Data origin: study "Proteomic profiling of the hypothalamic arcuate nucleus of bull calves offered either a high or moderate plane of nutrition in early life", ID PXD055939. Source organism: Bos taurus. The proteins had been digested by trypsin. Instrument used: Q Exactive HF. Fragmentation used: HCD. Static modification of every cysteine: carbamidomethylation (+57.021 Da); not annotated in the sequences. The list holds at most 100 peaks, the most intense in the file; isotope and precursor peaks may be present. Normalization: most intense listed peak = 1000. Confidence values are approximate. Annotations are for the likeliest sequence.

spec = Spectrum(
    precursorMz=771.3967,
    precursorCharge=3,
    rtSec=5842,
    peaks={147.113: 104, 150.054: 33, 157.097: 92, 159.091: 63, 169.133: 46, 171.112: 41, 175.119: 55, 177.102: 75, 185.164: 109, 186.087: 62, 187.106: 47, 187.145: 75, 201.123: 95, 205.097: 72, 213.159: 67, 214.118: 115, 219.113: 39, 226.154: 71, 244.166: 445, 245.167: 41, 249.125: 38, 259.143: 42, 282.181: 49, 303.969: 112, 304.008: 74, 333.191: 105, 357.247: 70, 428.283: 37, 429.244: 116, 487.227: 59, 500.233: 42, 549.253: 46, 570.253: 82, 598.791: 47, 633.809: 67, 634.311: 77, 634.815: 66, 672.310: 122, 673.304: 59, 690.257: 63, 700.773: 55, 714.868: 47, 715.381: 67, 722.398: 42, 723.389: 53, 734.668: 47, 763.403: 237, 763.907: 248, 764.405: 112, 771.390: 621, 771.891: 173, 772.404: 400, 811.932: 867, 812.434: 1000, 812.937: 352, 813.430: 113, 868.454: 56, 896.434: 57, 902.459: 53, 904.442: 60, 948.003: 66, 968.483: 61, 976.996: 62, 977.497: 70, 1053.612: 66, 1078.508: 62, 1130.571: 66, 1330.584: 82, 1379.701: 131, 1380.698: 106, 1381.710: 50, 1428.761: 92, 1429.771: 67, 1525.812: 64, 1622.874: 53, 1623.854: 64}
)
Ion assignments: 147.113 is y1 +K | 244.166 is y2 +P | 357.247 is y3 +L | 428.283 is y4 +A | 1053.612 is y9 | 1428.761 is y12 +PYD | 714.868 is y12(2+) | 1525.812 is y13 +P | 763.403 is y13(2+) | 1622.874 is y14 +P | 811.932 is y14(2+) | 948.003 is y17(2+) +SGQ | 157.097 is b2 +GV | 214.118 is b3 +G | 226.154 is y2-H2O | 487.227 is b6-H2O | 672.310 is b8-H2O | 673.304 is b8-NH3 | 771.390 is parent(3+) | 282.181 is int(ALP) | 570.253 is int(PPPYD) | 245.167 is y2 13C | 763.907 is y13(2+) 13C | 764.405 is y13(2+) 13C2 | 812.434 is y14(2+) 13C | 812.937 is y14(2+) 13C2 | 1429.771 is y12 13C
Top hit: GVGFGSGQPPPYDHLFEVALPK
Conf.: 0.99
PTMs: none
Molecular formula: C109H158N26O30
Mass error: +2.0 ppm
Intensity explained: 59%
Bonds covered: 11 of 21
From protein: TSC complex subunit 1 (TSC1, A0AAA9SWW0)
Protein's organism: Bos taurus
Precursor neutral mass: 2311.168 Da
Residues the ladder does not order: G1-V2, F4-G5, S6-Q8, P11-D13, H14-V18